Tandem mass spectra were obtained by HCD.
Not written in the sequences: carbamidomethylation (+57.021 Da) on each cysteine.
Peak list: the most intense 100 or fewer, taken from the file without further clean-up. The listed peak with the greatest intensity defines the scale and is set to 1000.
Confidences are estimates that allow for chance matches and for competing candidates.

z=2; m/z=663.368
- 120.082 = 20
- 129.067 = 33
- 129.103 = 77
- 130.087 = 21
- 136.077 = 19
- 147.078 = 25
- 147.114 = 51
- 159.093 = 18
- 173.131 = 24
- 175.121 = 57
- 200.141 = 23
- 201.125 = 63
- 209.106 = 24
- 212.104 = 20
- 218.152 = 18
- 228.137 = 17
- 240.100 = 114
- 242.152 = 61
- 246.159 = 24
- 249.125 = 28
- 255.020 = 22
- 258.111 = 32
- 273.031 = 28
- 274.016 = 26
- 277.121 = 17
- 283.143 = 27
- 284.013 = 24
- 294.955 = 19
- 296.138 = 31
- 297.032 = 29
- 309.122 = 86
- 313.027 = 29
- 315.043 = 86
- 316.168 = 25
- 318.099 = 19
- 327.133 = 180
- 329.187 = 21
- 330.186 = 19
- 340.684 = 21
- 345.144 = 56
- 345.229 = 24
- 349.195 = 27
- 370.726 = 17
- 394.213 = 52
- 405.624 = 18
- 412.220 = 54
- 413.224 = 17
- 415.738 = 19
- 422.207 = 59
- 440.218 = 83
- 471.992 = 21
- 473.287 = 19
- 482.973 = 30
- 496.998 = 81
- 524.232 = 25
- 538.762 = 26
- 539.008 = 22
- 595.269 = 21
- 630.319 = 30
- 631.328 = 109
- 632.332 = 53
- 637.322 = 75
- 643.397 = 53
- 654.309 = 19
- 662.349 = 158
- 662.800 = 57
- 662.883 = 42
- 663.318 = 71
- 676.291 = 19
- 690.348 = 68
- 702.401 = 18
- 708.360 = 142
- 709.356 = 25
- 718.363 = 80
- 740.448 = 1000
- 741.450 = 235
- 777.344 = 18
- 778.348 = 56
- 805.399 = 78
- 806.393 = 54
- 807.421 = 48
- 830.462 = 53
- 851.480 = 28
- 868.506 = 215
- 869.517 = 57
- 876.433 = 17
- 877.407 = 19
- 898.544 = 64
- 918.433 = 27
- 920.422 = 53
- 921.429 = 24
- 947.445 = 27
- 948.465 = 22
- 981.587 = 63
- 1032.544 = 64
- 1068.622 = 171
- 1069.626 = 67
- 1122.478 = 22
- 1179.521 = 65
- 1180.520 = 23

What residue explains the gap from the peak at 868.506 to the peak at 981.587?
Difference 113.081, in line with leucine or isoleucine (L/I) (residue mass 113.084).

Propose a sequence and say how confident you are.
EQSLQPGLQVAR
P(correct): 99%
Could also be: none in contention

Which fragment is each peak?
[(175.121, "y1 +R"), (246.159, "y2 +A"), (345.229, "y3 +V"), (473.287, "y4 +Q"), (643.397, "y6 +GL"), (740.448, "y7 +P"), (370.726, "y7++"), (868.506, "y8 +Q"), (981.587, "y9 +L"), (1068.622, "y10 +S"), (258.111, "b2 +EQ"), (345.144, "b3 +S"), (851.480, "y8-NH3"), (240.100, "b2-H2O"), (327.133, "b3-H2O"), (440.218, "b4-H2O"), (173.131, "internal-SL-CO"), (200.141, "internal-QV-CO"), (201.125, "internal-SL"), (228.137, "internal-QV"), (242.152, "internal-LQ"), (283.143, "internal-QPG"), (329.187, "internal-QSL"), (741.450, "y7 M+1"), (1069.626, "y10 M+1")]

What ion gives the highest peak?
m/z 740.448 is identified as y7, representing the last 7 residues (PGLQVAR), charge 1+.

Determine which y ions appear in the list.
y1, y2, y3, y4, y6, y7, y8, y9 and y10.

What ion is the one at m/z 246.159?
Ion y2 is the peak at m/z 246.159: the last 2 residues (AR), charge 1+.